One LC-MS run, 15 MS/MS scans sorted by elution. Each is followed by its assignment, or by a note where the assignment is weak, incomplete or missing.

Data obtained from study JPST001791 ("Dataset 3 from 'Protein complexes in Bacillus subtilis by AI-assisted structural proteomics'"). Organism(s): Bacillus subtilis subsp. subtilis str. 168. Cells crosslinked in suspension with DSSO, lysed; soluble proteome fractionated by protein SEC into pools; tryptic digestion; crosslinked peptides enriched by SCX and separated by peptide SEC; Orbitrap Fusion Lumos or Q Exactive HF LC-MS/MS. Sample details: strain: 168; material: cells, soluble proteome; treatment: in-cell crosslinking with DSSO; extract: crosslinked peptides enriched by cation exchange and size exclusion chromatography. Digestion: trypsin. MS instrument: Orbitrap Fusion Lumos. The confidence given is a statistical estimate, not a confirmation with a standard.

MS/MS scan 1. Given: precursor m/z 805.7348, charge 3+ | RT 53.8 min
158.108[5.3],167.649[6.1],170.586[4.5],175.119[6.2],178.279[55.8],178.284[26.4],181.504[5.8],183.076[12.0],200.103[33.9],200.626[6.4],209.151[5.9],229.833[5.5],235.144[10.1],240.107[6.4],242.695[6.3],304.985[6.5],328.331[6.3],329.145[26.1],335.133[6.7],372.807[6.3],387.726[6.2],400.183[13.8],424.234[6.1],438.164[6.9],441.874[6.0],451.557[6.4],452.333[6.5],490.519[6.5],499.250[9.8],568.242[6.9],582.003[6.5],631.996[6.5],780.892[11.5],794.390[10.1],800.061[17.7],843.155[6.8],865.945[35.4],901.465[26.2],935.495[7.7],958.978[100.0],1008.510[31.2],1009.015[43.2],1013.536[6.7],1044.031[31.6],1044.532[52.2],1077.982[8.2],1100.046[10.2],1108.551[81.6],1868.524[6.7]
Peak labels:
  175.119 y1+ +R
  780.892 y13++
  865.945 y15++ +GI
  901.465 y16++ +A
  958.978 y17++ +D
  1008.510 y18++ +V
  1044.031 y19++ +A
  1108.551 y20++ +E
  200.103 b2+ +AQ
  329.145 b3+ +E
  400.183 b4+ +A
  499.250 b5+ +V
  1100.046 y20-NH3++
  183.076 b2-NH3+
  800.061 parent-NH3+++
  1009.015 y18++ iso1
  1044.532 y19++ iso1
Putative IDs:
  AQEAVDAGITC[+71.0371]LGENRDAELLR | highly likely, 90%

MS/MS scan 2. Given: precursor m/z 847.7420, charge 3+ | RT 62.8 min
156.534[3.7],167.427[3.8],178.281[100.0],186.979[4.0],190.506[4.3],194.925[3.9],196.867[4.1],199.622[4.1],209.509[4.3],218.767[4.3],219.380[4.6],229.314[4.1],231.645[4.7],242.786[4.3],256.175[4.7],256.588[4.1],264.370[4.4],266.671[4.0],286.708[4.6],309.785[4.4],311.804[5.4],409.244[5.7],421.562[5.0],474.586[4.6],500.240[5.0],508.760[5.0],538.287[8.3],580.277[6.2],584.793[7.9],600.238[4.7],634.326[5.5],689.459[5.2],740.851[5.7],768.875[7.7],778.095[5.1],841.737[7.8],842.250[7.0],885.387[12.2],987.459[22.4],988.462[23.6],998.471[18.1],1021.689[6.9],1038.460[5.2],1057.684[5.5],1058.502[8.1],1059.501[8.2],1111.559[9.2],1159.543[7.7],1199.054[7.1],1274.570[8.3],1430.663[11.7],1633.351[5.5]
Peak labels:
  409.244 y3+ +YVK
  538.287 y4+ +E
  987.459 y8+
  1058.502 y9+ +A
  1159.543 y10+ +T
  580.277 y10++
  1274.570 y11+ +D
  1430.663 y13+ +GV
  885.387 b8+
  998.471 b9+ +I
  1111.559 b10+ +I
  584.793 b11++ +G
  634.326 b12++ +V
  768.875 b15-H2O++
  841.737 parent-H2O+++
  988.462 y8+ iso1
  1059.501 y9+ iso1
Putative IDs:
  SHVC[+71.0371]TNTAIIGVDTAGC[+71.0371]FAEYVK | highly likely, 90%

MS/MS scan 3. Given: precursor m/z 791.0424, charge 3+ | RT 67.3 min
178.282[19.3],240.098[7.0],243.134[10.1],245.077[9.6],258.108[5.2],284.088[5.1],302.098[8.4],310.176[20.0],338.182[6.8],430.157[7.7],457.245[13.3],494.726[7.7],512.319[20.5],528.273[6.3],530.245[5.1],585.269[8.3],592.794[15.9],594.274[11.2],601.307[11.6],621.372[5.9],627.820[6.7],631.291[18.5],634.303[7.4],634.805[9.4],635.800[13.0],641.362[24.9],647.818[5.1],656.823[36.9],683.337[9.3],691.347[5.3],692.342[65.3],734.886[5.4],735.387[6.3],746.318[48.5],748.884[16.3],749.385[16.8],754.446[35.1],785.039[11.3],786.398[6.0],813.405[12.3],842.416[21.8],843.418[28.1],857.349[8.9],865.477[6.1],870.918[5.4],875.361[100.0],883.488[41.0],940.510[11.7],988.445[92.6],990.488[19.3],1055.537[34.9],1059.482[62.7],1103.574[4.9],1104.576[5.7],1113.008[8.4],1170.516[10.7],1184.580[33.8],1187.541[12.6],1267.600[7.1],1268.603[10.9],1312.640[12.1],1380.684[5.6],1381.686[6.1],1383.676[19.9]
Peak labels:
  310.176 y2+ +YK
  457.245 y3+ +F
  631.291 y4+ +C[+71.0371]
  746.318 y5+ +D
  875.361 y6+ +E
  988.445 y7+ +L
  494.726 y7++
  1059.482 y8+ +A
  530.245 y8++
  1187.541 y9+ +Q
  594.274 y9++
  512.319 b4+
  641.362 b5+ +E
  754.446 b6+ +L
  883.488 b7+ +E
  940.510 b8+ +G
  1055.537 b9+ +D
  528.273 b9++
  1184.580 b10+ +E
  592.794 b10++
  1312.640 b11+ +Q
  656.823 b11++
  1383.676 b12+ +A
  692.342 b12++
  748.884 b13++ +L
  813.405 b14++ +E
  870.918 b15++ +D
  1113.008 b18++ +C[+71.0371]FY
  857.349 y6-H2O+
  1170.516 y9-NH3+
  585.269 y9-H2O++
  865.477 b7-H2O+
  647.818 b11-H2O++
  683.337 b12-H2O++
  785.039 parent-H2O+++
  240.098 int EQ-H2O
  243.134 int IE
  245.077 int DE
  258.108 int EQ
  284.088 int EGD-H2O
  302.098 int EGD
  430.157 int GDEQ
  749.385 b13++ iso1
Putative IDs:
  ERLIELEGDEQALEDC[+71.0371]FYK | highly likely, 90%

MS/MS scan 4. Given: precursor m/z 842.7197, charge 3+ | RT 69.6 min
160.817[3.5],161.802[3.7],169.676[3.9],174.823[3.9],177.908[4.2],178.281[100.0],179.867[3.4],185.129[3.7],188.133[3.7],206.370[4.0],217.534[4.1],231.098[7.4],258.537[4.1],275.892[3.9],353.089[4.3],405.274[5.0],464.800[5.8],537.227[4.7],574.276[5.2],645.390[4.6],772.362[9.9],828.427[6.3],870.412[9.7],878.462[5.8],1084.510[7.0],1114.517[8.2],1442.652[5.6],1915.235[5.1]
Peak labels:
  870.412 y7+
  1084.510 y9+ +DV
  231.098 b2+ +TE
  1442.652 b12+
Putative IDs:
  TEIPHAWTMM(+15.99)EVDVTNM(+15.99)VAYR | less likely, 30%
  TEIPHAWTM(+15.99)MEVDVTNM(+15.99)VAYR | less likely, 30%

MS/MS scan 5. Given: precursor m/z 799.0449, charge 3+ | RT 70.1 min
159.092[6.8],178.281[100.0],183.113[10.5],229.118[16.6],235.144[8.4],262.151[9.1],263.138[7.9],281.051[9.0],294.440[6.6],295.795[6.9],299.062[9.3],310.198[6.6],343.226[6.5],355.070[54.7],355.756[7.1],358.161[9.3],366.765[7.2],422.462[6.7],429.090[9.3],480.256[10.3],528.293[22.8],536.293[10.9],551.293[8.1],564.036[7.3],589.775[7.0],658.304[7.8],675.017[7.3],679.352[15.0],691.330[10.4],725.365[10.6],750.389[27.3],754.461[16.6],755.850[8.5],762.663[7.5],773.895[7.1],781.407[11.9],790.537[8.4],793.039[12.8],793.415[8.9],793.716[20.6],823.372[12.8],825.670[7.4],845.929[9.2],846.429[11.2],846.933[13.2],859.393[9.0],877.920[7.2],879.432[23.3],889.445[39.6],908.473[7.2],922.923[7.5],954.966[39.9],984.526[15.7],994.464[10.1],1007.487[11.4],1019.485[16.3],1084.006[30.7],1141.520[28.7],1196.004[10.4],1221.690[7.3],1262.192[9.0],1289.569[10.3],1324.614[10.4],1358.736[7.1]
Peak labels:
  262.151 y2+ +SR
  480.256 y4+ +AF
  551.293 y5+ +A
  679.352 y6+ +Q
  750.389 y7+ +A
  879.432 y8+ +E
  1007.487 y9+ +Q
  781.407 y14++
  845.929 y15++ +E
  889.445 y16++ +S
  954.966 y17++ +M
  1019.485 y18++ +E
  1084.006 y19++ +E
  1141.520 y20++ +D
  229.118 b2+ +LD
  358.161 b3+ +E
  1289.569 b11+
  823.372 b14++ +VQE
  922.923 b16++ +AQ
  793.039 parent-H2O+++
  846.429 y15++ iso1
  846.933 y15++ iso2
Putative IDs:
  LDEEMSEIRGEVQEAQAAFSR | almost certain, 99%
Theoretical neutral mass: 2394.1122 Da
Bond coverage: 15 of 20

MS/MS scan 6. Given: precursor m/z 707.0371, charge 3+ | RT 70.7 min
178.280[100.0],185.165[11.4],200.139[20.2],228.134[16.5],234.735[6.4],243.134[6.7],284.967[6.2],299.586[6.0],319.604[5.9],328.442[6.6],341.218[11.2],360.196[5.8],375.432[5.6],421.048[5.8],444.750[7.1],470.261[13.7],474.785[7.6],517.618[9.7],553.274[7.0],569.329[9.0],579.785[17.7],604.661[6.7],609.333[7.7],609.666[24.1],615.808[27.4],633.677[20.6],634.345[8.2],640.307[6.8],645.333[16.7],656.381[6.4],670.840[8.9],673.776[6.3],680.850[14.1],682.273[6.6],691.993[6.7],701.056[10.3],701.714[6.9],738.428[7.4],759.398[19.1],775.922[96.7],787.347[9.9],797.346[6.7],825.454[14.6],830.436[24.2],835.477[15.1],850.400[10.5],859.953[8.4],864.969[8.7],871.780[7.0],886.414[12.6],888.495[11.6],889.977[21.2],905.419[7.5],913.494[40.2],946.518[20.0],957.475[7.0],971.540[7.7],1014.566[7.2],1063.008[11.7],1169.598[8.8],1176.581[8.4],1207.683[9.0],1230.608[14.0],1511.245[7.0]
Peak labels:
  759.398 y6+
  830.436 y7+ +A
  1014.566 y9+ +AI
  360.196 b3+ +M[+15.9949]LV
  1176.581 b11+
  1169.598 y11-NH3+
Putative IDs:
  M[+15.9949]LVIAC[+71.0371]NTATAIALDDIQR | highly likely, 90%

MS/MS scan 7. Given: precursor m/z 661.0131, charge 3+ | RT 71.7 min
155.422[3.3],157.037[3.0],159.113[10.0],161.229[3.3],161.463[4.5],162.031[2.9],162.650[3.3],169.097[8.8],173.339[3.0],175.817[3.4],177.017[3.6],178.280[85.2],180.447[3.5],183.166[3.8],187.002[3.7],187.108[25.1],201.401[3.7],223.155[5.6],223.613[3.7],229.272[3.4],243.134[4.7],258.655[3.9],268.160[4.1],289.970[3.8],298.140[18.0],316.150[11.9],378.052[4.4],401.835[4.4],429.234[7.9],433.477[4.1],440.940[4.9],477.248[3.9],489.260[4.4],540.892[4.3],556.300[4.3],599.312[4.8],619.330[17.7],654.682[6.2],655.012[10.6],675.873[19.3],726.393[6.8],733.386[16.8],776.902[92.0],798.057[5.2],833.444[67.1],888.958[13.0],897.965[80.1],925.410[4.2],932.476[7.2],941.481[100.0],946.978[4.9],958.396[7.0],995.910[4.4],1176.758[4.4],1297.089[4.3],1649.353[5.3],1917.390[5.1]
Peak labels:
  619.330 y10++
  675.873 y11++ +I
  733.386 y12++ +D
  776.902 y13++ +S
  833.444 y14++ +L
  897.965 y15++ +E
  941.481 y16++ +S
  187.108 b2+ +VS
  316.150 b3+ +E
  429.234 b4+ +L
  888.958 y15-H2O++
  932.476 y16-H2O++
  169.097 b2-H2O+
  298.140 b3-H2O+
  159.113 a2+
  655.012 parent-H2O+++
  243.134 int EL
Putative IDs:
  VSELSDIFSVTEETIRR | highly likely, 90%
Theoretical neutral mass: 1980.0164 Da
Bond coverage: 7 of 16

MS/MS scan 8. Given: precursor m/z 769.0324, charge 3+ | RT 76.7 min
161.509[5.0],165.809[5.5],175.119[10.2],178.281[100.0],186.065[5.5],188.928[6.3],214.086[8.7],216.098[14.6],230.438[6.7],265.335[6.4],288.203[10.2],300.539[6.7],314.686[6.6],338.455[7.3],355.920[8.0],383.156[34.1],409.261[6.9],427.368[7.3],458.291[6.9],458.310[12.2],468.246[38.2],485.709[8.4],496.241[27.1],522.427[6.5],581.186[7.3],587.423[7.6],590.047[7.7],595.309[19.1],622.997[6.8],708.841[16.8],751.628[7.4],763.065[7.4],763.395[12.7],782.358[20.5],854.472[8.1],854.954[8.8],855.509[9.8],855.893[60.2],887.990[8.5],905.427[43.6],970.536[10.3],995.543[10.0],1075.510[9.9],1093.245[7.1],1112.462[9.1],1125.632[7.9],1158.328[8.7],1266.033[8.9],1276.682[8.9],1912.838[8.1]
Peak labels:
  1075.510 y9+
  708.841 y13++
  782.358 y14++ +M(+15.99)
  855.893 y15++ +F
  905.427 y16++ +V
  383.156 b4+
  496.241 b5+ +I
  595.309 b6+ +V
  468.246 a5+
Putative IDs:
  (-17.03)-QVDGIVFM(+15.99)GGNITDEHVAEFK | highly likely, 90%
Theoretical neutral mass: 2304.0732 Da
Bond coverage: 6 of 20

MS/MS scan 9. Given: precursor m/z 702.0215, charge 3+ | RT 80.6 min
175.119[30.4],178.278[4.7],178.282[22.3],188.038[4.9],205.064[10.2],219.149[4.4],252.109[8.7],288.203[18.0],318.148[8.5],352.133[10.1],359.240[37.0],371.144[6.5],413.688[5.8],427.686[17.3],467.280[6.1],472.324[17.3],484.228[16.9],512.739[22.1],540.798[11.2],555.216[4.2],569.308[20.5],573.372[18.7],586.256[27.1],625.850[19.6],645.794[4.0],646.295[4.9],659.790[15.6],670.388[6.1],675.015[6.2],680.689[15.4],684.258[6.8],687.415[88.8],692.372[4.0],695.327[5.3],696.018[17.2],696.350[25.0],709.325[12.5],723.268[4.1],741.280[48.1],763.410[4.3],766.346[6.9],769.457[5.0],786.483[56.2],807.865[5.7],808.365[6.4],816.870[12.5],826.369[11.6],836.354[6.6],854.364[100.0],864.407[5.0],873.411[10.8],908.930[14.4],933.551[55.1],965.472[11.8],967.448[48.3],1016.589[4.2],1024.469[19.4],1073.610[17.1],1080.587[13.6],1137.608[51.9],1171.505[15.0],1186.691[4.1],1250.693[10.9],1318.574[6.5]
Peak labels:
  175.119 y1+ +R
  288.203 y2+ +I
  359.240 y3+ +A
  472.324 y4+ +L
  573.372 y5+ +T
  687.415 y6+ +N
  786.483 y7+ +V
  933.551 y8+ +F
  467.280 y8++
  1080.587 y9+ +M(+15.99)
  540.798 y9++
  1137.608 y10+ +G
  569.308 y10++
  1250.693 y11+ +I
  625.850 y11++
  252.109 b2+ +NH
  555.216 b5+ +SDT
  684.258 b6+ +E
  741.280 b7+ +G
  371.144 b7++
  854.364 b8+ +I
  427.686 b8++
  967.448 b9+ +I
  484.228 b9++
  1024.469 b10+ +G
  512.739 b10++
  1171.505 b11+ +M(+15.99)
  586.256 b11++
  1318.574 b12+ +F
  659.790 b12++
  709.325 b13++ +V
  766.346 b14++ +N
  816.870 b15++ +T
  873.411 b16++ +L
  908.930 b17++ +A
  965.472 b18++ +I
  670.388 y6-NH3+
  769.457 y7-NH3+
  1016.589 y9-CH4SO+
  1073.610 y10-CH4SO+
  1186.691 y11-CH4SO+
  723.268 b7-H2O+
  836.354 b8-H2O+
  807.865 b15-H2O++
  864.407 b16-H2O++
  826.369 a8+
  680.689 parent-CH4SO+++
  696.018 parent-H2O+++
  696.350 parent-NH3+++
  205.064 int GM(+15.99)
  318.148 int IGM(+15.99)
  352.133 int GM(+15.99)F
  808.365 b15-H2O++ iso1
Putative IDs:
  NHSDTEGIIGM(+15.99)FVNTLAIR | almost certain, 98%
Theoretical neutral mass: 2103.0419 Da
Bond coverage: 15 of 18

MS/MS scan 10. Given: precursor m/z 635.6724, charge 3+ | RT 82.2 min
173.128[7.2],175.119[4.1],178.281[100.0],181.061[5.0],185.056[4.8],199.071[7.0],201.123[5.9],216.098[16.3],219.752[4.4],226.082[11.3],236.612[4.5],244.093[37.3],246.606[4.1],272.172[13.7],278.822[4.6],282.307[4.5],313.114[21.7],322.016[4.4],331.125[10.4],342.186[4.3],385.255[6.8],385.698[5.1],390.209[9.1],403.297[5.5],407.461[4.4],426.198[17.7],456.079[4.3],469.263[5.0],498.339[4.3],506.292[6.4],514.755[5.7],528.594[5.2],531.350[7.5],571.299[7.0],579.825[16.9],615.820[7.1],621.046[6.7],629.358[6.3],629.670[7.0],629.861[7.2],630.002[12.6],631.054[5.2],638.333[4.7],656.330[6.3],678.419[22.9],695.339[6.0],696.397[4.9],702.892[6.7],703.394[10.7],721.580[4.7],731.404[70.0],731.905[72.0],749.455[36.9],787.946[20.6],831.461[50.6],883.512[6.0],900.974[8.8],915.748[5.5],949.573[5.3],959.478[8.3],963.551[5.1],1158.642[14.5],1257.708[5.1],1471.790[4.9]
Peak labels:
  175.119 y1+ +R
  272.172 y2+ +P
  385.255 y3+ +L
  498.339 y4+ +L
  883.512 y7+ +TFH
  506.292 y8++ +Q
  1158.642 y9+ +F
  579.825 y9++
  1257.708 y10+ +V
  629.358 y10++
  702.892 y11++ +F
  731.404 y12++ +G
  787.946 y13++ +I
  831.461 y14++ +S
  244.093 b2+ +NE
  331.125 b3+ +S
  226.082 b2-H2O+
  313.114 b3-H2O+
  426.198 b4-H2O+
  695.339 b12-H2O++
  216.098 a2+
  629.670 parent-H2O+++
  630.002 parent-NH3+++
  173.128 int SI-CO
  201.123 int SI
  629.861 y10++ iso1
  703.394 y11++ iso1
  731.905 y12++ iso1
Putative IDs:
  NESIGFVFQTFHLLPR | almost certain, 99%
Theoretical neutral mass: 1903.9945 Da
Bond coverage: 12 of 15

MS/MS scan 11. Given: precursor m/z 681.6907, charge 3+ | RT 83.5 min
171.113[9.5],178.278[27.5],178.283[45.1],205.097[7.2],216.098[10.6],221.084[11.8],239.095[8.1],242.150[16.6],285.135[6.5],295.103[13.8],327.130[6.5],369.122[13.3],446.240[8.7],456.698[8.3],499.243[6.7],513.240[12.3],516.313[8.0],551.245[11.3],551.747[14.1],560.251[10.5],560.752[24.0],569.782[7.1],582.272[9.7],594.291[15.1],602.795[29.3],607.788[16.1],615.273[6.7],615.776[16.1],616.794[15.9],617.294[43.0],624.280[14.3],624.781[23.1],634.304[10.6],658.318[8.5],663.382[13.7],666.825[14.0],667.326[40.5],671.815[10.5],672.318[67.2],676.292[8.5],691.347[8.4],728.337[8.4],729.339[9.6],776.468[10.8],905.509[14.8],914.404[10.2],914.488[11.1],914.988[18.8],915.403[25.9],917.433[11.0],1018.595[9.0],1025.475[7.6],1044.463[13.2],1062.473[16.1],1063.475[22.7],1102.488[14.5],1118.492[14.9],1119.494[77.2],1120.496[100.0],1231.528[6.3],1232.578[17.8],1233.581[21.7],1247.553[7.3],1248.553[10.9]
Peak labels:
  516.313 y4+
  663.382 y5+ +F
  776.468 y6+ +L
  905.509 y7+ +E
  1018.595 y8+ +L
  914.488 y15++
  216.098 b2+ +TN
  456.698 b8++
  1025.475 b9+ +L
  513.240 b9++
  569.782 b10++ +L
  634.304 b11++ +E
  914.988 y15++ iso1
Putative IDs:
  TNPDHSM(+15.99)LLLELFQQLK | highly likely, 90%
Theoretical neutral mass: 2042.0507 Da
Bond coverage: 7 of 16

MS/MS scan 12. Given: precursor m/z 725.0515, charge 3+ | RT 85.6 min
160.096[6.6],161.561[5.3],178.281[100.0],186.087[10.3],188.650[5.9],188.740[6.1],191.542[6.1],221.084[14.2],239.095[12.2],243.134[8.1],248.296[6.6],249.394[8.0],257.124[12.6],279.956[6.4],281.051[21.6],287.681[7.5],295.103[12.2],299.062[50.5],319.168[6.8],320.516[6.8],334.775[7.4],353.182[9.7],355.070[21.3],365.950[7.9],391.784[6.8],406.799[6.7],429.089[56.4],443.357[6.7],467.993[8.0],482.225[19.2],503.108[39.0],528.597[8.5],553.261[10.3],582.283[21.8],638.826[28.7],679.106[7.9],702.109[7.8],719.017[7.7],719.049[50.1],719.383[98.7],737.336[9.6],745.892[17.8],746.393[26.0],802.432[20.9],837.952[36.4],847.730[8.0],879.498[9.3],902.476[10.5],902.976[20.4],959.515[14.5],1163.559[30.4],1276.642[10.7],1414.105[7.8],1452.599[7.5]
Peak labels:
  737.336 y5+
  1163.559 y11+
  582.283 y11++
  1276.642 y12+ +I
  638.826 y12++
  745.892 y14++ +TI
  802.432 y15++ +I
  837.952 y16++ +A
  902.476 y17++ +E
  186.087 b2+ +QG
  257.124 b3+ +A
  353.182 b4-NH3+
  482.225 b5-NH3+
  553.261 b6-NH3+
  879.498 b9-H2O+
  719.049 parent-H2O+++
  719.383 parent-NH3+++
  243.134 int LE
  746.393 y14++ iso1
  902.976 y17++ iso1
Putative IDs:
  QGALEAITIIGGAGLAHYFDR | highly likely, 90%
Theoretical neutral mass: 2172.1328 Da
Bond coverage: 9 of 20

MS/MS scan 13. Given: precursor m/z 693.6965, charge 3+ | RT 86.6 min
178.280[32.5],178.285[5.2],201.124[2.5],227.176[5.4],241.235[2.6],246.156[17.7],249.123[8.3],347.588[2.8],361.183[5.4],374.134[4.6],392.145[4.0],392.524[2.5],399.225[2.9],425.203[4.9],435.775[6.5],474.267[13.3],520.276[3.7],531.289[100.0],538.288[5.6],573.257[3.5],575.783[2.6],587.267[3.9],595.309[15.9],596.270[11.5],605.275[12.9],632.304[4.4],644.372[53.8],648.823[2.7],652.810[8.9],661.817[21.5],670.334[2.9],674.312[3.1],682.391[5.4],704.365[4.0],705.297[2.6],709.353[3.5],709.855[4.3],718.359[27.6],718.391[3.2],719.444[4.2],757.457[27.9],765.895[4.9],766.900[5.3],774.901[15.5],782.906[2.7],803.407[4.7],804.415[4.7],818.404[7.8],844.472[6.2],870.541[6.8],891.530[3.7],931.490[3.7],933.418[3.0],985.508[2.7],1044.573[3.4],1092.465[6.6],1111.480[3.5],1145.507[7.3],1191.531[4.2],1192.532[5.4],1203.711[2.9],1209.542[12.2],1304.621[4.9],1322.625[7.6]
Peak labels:
  246.156 y2+ +AR
  361.183 y3+ +D
  474.267 y4+ +I
  531.289 y5+ +G
  644.372 y6+ +L
  757.457 y7+ +L
  870.541 y8+ +L
  435.775 y8++
  1203.711 y11+ +FSV
  844.472 y16++
  392.145 b3+ +EFD
  674.312 b6+ +PGK
  1209.542 b11+
  605.275 b11++
  1322.625 b12+ +L
  661.817 b12++
  718.359 b13++ +L
  774.901 b14++ +L
  803.407 b15++ +G
  374.134 b3-H2O+
  1092.465 b10-H2O+
  1191.531 b11-H2O+
  596.270 b11-H2O++
  1304.621 b12-H2O+
  652.810 b12-H2O++
  709.353 b13-H2O++
  765.895 b14-H2O++
  249.123 a2+
  227.176 int LL
  399.225 int LGID
  632.304 int PGKDSF
  709.855 b13-H2O++ iso1
  1192.532 b11-H2O+ iso1
Putative IDs:
  EFDPGKDSFSVLLLGIDAR | almost certain, 99%
Theoretical neutral mass: 2078.0684 Da
Bond coverage: 10 of 18

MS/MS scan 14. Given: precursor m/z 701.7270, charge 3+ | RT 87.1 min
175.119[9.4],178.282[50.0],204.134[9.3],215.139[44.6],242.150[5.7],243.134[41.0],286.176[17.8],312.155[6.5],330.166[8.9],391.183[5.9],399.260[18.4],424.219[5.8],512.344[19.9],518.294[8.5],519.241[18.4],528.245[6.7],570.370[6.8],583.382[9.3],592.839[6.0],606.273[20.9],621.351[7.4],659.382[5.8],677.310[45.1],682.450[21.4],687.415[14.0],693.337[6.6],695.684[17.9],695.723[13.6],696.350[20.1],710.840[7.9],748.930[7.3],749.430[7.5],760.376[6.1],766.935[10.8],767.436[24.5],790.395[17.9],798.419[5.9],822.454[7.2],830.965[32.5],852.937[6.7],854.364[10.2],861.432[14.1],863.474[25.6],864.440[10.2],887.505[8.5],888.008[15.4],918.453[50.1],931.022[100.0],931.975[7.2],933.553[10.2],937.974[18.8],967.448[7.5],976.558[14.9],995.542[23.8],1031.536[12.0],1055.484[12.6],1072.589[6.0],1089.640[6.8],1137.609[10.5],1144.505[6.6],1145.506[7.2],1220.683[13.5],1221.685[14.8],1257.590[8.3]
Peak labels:
  175.119 y1+ +R
  659.382 y5+
  863.474 y7+ +GF
  976.558 y8+ +L
  1089.640 y9+ +L
  1220.683 y10+ +M
  766.935 y13++ +QAI
  830.965 y14++ +Q
  887.505 y15++ +I
  931.022 y16++ +S
  995.542 y17++ +E
  243.134 b2+ +IE
  330.166 b3+ +S
  822.454 y14-NH3++
  312.155 b3-H2O+
  215.139 a2+
  695.723 parent-H2O+++
  888.008 y15++ iso1
  1221.685 y10+ iso1
Putative IDs:
  IESIQQAIMLLGFNEIKR | almost certain, 99%
Theoretical neutral mass: 2102.1558 Da
Bond coverage: 11 of 17

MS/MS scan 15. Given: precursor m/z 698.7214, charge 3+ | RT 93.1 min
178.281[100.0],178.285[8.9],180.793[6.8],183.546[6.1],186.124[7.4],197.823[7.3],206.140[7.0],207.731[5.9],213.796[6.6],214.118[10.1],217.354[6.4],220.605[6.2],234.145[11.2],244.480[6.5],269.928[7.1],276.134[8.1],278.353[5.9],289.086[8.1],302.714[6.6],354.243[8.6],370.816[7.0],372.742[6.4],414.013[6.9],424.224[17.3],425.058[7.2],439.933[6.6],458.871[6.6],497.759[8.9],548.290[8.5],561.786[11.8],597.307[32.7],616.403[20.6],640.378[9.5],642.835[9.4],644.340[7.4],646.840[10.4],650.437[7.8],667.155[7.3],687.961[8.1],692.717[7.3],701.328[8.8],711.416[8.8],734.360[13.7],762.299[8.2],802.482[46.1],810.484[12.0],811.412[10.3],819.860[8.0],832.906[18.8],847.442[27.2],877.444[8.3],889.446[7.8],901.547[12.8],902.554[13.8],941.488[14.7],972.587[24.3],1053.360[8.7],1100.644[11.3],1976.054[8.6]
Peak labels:
  234.145 y2+ +SK
  616.403 y6+
  802.482 y7+ +W
  901.547 y8+ +V
  972.587 y9+ +A
  1100.644 y10+ +Q
  734.360 b7+
  847.442 b8+ +L
  424.224 b8++
  497.759 b9++ +F
  561.786 b10++ +Q
  597.307 b11++ +A
  646.840 b12++ +V
  692.717 parent-H2O+++
  902.554 y8+ iso1
Putative IDs:
  HQVTGPNLFQAVWGIVLSK | highly likely, 90%
Theoretical neutral mass: 2093.1422 Da
Bond coverage: 8 of 18